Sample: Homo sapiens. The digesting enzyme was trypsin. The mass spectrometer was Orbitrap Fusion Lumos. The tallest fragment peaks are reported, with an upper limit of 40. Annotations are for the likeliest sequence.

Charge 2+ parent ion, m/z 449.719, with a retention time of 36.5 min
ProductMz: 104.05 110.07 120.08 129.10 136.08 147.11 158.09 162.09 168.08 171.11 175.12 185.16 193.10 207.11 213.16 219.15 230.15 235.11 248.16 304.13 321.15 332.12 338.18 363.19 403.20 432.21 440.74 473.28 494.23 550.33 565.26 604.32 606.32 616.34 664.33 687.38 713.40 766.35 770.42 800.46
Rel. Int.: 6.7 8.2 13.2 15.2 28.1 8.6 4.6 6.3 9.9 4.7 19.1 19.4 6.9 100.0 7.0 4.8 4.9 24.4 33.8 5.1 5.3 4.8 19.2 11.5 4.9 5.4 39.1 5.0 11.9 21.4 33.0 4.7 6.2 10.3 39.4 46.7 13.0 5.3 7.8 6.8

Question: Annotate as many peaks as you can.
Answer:
y1 147.11
y2 248.16
y3 363.19
y4 494.23
y5 565.26
y6 664.33
b2 235.11
y1-H2O 129.10
y2-H2O 230.15
a2 207.11
int VA 171.11
imm M 104.05
imm F 120.08

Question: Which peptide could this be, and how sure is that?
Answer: {"SFVAMDTK": 0.99}

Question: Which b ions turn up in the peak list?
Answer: b2.

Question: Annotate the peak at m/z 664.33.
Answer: That's y6 at m/z 664.33, in other words the last 6 residues (VAMDTK), charge 1+.

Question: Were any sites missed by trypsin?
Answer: No, none.